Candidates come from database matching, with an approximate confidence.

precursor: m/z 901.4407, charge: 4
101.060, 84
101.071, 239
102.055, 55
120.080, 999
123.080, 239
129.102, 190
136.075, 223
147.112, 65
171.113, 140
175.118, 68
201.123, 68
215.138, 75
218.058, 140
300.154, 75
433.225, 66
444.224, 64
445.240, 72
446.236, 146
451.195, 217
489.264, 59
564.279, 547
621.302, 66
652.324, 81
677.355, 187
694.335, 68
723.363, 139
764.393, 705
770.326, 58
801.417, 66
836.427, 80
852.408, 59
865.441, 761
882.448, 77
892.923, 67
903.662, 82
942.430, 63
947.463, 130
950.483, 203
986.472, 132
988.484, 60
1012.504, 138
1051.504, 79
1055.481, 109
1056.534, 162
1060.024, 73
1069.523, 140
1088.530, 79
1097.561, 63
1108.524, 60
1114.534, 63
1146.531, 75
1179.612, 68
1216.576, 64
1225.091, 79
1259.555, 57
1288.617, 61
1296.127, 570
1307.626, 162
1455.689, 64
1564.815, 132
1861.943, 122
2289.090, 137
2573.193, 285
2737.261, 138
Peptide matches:
#1 K[Crotonyl]LADQC[Carbamidomethyl]TGLQGFLVFHSFGGGTGSGFTSLLM[Oxidation]ER | outside chance
Annotation:
  101.07 immonium Q
  102.06 immonium E
  120.08 immonium F
  171.11 internal-GL
  175.12 y1
  201.12 internal-SL
  300.15 internal-LAD
  433.23 y7^2
  446.24 internal-LQGF
  451.20 y3
  564.28 y4
  677.36 y5
  694.34 b12^2
  764.39 y6
  852.41 y32^4
  865.44 y7
  942.43 b8
  1012.50 y8
  1051.50 b30^3
  1069.52 y9
  1108.52 y21^2
  1296.13 b25^2
  2289.09 b21
  2573.19 b25-18

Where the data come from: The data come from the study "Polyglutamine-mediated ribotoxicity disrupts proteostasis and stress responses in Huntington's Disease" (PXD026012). The study's record names Homo sapiens and Mus musculus. Sample conditions: method: HCD, Orbitrap MS/MS peak list (MaxQuant). Digestion was done with trypsin. The software merged each recognised isotope cluster into one peak at charge 1.